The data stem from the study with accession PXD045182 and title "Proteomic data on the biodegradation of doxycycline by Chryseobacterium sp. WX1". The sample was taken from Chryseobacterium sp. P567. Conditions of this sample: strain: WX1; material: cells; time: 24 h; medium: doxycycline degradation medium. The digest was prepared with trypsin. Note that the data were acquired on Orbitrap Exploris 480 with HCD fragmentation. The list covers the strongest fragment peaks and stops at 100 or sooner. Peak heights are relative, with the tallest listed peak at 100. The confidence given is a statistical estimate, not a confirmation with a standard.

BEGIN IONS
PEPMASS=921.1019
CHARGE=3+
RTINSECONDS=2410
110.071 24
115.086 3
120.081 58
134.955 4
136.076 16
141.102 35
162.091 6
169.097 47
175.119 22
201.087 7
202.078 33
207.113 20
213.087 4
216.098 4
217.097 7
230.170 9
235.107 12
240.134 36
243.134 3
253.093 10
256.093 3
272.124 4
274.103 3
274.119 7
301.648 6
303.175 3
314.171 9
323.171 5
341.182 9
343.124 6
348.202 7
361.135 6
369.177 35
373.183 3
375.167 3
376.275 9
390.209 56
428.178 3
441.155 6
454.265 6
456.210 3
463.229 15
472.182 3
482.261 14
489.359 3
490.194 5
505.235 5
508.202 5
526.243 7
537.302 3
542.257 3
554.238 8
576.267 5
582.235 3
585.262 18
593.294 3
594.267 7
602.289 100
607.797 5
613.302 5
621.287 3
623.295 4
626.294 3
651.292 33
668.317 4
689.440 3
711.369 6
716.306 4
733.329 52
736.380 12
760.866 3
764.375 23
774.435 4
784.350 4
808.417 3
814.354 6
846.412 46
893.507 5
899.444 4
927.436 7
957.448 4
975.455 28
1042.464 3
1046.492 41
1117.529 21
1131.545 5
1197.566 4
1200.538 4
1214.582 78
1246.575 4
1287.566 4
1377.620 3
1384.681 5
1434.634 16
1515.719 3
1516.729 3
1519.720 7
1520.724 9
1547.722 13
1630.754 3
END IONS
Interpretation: FSGTDLYPLHDMGIPAAELMPDSQR - 99%
Elemental formula: C121H185N31O39S2
Precursor error: -1.8 ppm
Bonds covered: 19 of 24
Precursor neutral mass: 2760.284 Da
Residues the ladder does not order: F1-S2, G3-D5, P8-H10
Peak labels: 602.289 is y5, 1214.582 is y11, 120.081 is F immonium, 390.209 is y3, 733.329 is y6, 169.097 is PA internal, 846.412 is y7, 1046.492 is y9, 240.134 is PAA internal, 141.102 is PA-28 internal, 369.177 is PAAE internal, 651.292 is PLHDMG internal, 975.455 is y8, 110.071 is H immonium, 175.119 is y1, 1117.529 is y10, 207.113 is a2, 585.262 is y5-17, 1434.634 is b13, 136.076 is Y immonium, 463.229 is PLHD internal, 482.261 is PAAEL internal, 1547.722 is b14, 235.107 is b2, 253.093 is HD internal, 314.171 is AEL internal, 1520.724 is a14 M+1, 594.267 is PLHDM internal, 201.087 is AE internal, 348.202 is PLH internal, 274.119 is b3-18, 217.097 is b2-18, 1519.720 is a14, 441.155 is HDMG internal, 301.648 is y5(2+), 361.135 is SGTD internal, 1384.681 is y13, 505.235 is y4, 613.302 is PAAELM internal, 1131.545 is b10, 508.202 is b5, 490.194 is b5-18, 607.797 is y11(2+), 272.124 is AAE internal, 213.087 is PD internal, 216.098 is SQ internal, 1246.575 is b11, 784.350 is b7, 716.306 is y6-17, 957.448 is y8-18, 1197.566 is y11-17, 1630.754 is y15, 373.183 is y3-17, 256.093 is GTD-18 internal, 621.287 is b6, 274.103 is GTD internal, 243.134 is EL internal, 428.178 is PDSQ internal, 1516.729 is y14 M+1, 303.175 is y2, 1377.620 is b12, 1515.719 is y14, 375.167 is b4-18, 593.294 is a6